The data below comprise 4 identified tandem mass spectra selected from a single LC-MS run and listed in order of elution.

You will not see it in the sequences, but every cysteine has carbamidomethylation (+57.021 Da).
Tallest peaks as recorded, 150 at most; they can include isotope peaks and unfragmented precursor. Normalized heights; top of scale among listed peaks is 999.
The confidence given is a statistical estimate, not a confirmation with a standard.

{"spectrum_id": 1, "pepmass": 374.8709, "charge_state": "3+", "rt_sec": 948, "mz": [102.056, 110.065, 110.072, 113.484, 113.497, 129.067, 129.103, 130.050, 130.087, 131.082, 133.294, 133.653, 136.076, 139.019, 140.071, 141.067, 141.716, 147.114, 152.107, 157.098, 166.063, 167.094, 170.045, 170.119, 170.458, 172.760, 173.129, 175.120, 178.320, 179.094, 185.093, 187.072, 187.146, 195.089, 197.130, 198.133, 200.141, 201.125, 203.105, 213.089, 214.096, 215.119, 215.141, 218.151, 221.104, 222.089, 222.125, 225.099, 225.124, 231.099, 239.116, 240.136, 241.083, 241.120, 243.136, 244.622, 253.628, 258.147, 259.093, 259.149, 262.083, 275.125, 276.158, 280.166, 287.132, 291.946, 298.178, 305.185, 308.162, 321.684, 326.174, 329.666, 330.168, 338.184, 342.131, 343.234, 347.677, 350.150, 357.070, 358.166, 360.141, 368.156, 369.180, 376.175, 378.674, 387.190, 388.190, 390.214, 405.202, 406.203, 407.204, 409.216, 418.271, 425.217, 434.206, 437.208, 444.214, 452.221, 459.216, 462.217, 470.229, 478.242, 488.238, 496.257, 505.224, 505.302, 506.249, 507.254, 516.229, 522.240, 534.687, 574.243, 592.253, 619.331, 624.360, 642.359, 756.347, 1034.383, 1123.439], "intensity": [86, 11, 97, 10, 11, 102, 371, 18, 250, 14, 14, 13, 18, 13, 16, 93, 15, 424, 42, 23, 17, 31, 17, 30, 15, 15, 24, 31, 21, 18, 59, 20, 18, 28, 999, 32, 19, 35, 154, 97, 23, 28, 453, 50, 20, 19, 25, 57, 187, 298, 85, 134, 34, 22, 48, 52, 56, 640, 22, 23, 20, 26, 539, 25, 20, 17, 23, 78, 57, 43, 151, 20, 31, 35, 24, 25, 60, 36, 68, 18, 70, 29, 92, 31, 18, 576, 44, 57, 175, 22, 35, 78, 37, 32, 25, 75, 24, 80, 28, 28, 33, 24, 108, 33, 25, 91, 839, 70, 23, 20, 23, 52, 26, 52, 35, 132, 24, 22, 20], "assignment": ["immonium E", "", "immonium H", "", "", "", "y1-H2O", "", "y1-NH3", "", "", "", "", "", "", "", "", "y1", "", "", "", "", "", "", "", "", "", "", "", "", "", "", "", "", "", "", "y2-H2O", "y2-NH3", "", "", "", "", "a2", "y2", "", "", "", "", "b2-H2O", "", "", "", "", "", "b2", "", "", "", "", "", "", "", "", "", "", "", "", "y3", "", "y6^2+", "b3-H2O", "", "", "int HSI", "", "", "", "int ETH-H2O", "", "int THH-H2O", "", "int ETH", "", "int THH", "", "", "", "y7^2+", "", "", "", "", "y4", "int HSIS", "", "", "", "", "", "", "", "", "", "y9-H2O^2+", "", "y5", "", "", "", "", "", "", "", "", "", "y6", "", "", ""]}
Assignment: LETHHSISAK
Confidence: high, 99%
Bonds covered: 8 of 9; Stretches of unproven order: L1-E2

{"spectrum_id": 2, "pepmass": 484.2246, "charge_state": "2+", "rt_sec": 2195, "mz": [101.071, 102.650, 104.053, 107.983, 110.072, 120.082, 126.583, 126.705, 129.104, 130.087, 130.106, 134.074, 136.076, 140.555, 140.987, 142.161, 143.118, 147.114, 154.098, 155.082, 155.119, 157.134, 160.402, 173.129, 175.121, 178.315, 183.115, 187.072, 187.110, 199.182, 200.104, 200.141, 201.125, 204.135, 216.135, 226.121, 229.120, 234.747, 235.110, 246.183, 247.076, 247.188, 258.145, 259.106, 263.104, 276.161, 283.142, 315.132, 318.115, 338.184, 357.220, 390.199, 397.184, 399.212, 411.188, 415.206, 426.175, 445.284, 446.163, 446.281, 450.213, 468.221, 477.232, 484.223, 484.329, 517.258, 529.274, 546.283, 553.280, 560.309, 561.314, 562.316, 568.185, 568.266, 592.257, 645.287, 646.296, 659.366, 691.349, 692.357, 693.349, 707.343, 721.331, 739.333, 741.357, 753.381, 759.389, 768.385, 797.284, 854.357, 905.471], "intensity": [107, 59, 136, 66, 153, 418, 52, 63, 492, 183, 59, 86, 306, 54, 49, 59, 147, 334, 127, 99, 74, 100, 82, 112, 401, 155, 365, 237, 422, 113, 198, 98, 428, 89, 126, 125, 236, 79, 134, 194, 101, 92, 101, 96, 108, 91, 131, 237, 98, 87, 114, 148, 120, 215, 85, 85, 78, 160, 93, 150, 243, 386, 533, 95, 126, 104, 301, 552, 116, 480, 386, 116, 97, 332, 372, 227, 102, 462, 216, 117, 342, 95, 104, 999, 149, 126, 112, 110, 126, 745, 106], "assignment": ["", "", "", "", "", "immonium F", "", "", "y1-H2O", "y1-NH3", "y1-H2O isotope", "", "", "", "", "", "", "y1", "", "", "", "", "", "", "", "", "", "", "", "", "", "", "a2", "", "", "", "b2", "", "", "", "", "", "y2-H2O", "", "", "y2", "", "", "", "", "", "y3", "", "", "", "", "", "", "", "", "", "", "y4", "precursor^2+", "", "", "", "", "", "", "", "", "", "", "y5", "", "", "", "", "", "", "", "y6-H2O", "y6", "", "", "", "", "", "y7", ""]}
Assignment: LDFDSNEK
Confidence: high, 99%
Bonds covered: 7 of 7; Stretches of unproven order: none

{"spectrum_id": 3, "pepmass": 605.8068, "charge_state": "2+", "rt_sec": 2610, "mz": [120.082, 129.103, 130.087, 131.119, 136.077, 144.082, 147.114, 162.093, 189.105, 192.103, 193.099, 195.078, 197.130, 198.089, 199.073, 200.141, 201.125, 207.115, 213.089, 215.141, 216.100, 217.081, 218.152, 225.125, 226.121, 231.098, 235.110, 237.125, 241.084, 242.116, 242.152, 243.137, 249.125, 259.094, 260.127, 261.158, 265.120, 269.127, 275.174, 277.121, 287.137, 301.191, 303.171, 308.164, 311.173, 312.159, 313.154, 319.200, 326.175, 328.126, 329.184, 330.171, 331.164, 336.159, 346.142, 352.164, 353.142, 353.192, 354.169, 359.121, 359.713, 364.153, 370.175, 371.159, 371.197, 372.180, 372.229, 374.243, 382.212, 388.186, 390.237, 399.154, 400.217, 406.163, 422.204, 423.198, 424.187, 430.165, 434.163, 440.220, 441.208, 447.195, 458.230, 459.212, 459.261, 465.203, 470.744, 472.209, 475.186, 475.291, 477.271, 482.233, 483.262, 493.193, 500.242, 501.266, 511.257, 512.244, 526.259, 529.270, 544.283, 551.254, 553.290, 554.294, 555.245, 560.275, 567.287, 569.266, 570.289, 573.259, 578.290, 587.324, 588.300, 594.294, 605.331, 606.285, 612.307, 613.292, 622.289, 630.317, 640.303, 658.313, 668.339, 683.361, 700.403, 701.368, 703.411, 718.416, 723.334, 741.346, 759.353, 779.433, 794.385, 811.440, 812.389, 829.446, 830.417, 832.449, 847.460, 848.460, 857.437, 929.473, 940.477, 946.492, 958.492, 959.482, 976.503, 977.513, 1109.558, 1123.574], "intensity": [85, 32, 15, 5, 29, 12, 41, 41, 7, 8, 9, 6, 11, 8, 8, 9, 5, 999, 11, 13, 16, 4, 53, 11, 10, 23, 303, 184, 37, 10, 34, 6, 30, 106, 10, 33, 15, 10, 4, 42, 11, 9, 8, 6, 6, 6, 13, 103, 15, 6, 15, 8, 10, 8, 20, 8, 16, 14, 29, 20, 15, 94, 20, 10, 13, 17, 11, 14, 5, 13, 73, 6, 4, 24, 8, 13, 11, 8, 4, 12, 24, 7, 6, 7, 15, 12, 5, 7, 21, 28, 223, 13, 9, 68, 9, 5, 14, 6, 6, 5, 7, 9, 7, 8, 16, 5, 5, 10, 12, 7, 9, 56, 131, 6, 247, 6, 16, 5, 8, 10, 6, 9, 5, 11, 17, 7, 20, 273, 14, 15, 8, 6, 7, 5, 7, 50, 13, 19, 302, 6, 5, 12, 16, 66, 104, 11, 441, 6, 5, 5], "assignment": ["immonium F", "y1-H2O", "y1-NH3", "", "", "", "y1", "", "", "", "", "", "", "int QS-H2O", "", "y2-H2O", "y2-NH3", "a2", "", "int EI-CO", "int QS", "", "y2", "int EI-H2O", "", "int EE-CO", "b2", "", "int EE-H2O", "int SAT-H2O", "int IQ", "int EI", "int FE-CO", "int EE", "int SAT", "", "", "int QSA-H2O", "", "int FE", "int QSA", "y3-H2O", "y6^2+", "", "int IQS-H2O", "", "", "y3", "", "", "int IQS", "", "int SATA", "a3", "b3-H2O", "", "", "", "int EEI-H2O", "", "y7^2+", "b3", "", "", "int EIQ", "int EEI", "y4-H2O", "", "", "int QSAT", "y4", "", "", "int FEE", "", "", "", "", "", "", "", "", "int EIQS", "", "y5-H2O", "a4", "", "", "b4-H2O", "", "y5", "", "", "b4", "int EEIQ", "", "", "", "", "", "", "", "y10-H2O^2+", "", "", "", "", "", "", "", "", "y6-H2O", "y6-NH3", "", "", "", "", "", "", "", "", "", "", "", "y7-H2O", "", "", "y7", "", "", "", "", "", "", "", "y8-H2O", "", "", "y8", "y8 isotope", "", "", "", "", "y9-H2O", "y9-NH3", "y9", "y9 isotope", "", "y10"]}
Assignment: SFEEIQSATAK
Confidence: high, 99%
Bonds covered: 10 of 10; Stretches of unproven order: none

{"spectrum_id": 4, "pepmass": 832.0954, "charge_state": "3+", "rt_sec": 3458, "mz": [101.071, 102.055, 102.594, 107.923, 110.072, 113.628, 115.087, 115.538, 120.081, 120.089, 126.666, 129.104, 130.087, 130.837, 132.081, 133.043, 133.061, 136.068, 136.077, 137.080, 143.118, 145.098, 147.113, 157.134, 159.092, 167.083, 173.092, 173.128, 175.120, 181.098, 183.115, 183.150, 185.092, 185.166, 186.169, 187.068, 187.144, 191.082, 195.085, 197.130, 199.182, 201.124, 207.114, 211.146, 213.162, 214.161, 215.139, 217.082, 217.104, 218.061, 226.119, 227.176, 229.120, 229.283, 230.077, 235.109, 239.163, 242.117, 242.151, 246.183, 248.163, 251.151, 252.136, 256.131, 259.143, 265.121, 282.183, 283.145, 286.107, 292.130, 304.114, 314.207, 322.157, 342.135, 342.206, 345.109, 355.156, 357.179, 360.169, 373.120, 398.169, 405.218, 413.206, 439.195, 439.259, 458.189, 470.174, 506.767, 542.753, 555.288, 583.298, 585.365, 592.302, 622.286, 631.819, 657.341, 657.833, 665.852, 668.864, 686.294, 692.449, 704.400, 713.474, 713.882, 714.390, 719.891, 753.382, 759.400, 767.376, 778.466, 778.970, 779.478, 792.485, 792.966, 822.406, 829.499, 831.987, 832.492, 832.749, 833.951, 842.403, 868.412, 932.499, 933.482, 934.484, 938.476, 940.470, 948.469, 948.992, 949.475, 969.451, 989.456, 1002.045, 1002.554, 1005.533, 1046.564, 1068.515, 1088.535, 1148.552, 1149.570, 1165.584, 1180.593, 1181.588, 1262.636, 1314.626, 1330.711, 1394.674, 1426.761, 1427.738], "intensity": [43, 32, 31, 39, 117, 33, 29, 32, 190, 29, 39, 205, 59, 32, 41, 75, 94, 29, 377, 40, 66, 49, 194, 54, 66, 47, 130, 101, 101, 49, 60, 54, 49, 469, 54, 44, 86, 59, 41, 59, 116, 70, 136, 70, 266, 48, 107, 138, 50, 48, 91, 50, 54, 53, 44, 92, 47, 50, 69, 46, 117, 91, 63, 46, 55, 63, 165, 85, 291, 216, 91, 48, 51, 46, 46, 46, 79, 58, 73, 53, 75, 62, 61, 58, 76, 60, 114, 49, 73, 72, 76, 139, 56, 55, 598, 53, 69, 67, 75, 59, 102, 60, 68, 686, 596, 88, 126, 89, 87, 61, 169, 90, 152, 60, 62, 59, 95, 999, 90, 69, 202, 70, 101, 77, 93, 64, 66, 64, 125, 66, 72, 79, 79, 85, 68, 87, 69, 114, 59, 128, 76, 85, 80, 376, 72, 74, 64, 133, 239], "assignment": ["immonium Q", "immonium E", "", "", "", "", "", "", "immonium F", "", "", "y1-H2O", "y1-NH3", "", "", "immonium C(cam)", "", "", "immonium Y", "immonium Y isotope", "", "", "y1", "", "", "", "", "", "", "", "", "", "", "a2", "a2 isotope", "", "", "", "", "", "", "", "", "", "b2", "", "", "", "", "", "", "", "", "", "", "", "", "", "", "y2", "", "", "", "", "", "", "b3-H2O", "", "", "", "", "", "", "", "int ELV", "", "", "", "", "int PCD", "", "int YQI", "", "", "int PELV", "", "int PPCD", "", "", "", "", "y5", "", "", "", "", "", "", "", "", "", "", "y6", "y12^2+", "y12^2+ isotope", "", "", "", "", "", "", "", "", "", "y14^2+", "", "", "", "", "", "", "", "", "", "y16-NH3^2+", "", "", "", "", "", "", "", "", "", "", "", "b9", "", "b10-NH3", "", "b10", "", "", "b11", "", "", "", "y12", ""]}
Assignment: VLSFYQIGCPPCDMIKPELVK
Confidence: fairly high, 90%
Bonds covered: 9 of 20; Stretches of unproven order: V1-L2, S3-I7, G8-C9, C12-I15, P17-L19

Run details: The peptides result from digestion with trypsin. Mass spectrometer: Orbitrap Fusion Lumos. Fragmentation method: HCD.